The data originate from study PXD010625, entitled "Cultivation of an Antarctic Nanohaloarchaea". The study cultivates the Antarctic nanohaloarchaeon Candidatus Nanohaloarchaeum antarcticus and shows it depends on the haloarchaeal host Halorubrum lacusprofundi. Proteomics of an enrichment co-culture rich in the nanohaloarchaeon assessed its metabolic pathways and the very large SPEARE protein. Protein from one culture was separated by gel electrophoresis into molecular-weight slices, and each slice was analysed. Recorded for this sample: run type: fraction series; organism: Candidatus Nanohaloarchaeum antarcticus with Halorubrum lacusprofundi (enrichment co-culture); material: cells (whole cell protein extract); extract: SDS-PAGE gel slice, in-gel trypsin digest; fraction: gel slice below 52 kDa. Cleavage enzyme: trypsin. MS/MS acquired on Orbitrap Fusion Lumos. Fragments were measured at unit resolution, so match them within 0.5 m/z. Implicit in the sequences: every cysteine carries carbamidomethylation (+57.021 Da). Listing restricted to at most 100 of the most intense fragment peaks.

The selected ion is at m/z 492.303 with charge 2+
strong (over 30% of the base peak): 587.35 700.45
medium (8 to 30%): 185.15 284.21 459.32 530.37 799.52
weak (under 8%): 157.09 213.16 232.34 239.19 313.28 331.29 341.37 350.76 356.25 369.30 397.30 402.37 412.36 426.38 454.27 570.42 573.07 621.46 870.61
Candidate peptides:
- LAVIGAGAVGR (0.99)
Modified residues: none | Calculated mass: 982.5924 Da | Matched intensity: 92% | Backbone bonds with an ion: 8 of 10
Annotated peaks: 185.15 = b2, 284.21 = b3, 313.28 = y3-H2O, 331.29 = y3, 350.76 = y8²⁺, 369.30 = a4, 397.30 = b4, 402.37 = y4, 459.32 = y5, 530.37 = y6, 587.35 = y7, 700.45 = y8, 799.52 = y9, 870.61 = y10